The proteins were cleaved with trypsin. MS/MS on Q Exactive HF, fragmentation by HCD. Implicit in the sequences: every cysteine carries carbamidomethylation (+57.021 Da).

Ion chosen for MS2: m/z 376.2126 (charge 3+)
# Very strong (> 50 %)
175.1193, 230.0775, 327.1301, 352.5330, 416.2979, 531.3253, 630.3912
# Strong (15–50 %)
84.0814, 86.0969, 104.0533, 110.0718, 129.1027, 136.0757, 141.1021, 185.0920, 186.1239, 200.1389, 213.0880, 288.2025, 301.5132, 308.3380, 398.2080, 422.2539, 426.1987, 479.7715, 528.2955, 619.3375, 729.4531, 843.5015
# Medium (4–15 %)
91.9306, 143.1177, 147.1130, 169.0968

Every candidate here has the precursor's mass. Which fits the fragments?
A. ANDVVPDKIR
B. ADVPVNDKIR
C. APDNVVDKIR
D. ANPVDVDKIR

C = APDNVVDKIR. Matched b and y ions: 5 for A, 5 for B, 11 for C and 6 for D.

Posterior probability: 99%
Marked peaks: K-NH3 immonium 84.0814; L/I immonium 86.0969; a2 141.1021; b2 169.0968; y1 175.1193; internal PD-CO 185.0920; y3-NH3²⁺ 200.1389; internal PD 213.0880; internal DN 230.0775; y2 288.2025; internal PDN 327.1301; y9³⁺ 352.5330; y3 416.2979; y7²⁺ 422.2539; internal PDNV 426.1987; y8²⁺ 479.7715; y9²⁺ 528.2955; y4 531.3253; y5 630.3912; y6 729.4531; y7 843.5015